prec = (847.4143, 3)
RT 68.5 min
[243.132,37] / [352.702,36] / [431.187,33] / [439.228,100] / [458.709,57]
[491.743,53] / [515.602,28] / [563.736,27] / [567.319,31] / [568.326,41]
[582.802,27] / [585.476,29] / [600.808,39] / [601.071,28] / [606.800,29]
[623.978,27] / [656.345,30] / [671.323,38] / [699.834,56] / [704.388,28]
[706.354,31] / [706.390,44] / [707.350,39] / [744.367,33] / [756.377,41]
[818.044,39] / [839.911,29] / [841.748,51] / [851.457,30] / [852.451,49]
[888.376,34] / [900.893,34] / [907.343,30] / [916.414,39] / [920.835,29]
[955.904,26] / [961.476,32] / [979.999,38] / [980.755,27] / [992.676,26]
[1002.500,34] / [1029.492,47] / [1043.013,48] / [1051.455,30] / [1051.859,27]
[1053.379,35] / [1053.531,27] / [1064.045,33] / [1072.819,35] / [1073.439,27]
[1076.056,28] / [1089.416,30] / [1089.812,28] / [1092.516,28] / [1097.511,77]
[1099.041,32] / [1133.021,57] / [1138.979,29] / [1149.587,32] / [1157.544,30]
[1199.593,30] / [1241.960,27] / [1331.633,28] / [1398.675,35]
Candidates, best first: {"[Acetyl]-SNTQAERSIIGMIDMFHKYTR": "99%"}
Theoretical neutral mass: 2539.2312 Da
Bond coverage: 11 of 20
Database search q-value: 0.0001
Observed mass: 2539.221 Da
Residues whose order the peaks leave open: S1-S8, M12-I13, T20-R21
Annotation: 352.702 y5^2, 439.228 y3, 458.709 b8^2, 491.743 y7^2, 567.319 y4, 671.323 y10^2, 699.834 y11^2, 704.388 y5, 756.377 y12^2, 841.748 prec-NH3^3, 851.457 y6, 916.414 b8, 1029.492 b9, 1043.013 b18-NH3^2, 1097.511 y8, 1133.021 b19^2, 1199.593 b11, 1398.675 y11

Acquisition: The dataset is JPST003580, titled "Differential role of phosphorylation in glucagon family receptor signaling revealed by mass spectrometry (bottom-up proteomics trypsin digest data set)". The origin of the sample is Homo sapiens. Conditions of this sample: strain: FreeStyle 293-F; material: cells; treatment: vehicle (DMSO); time: 10 min. The digesting enzyme was trypsin.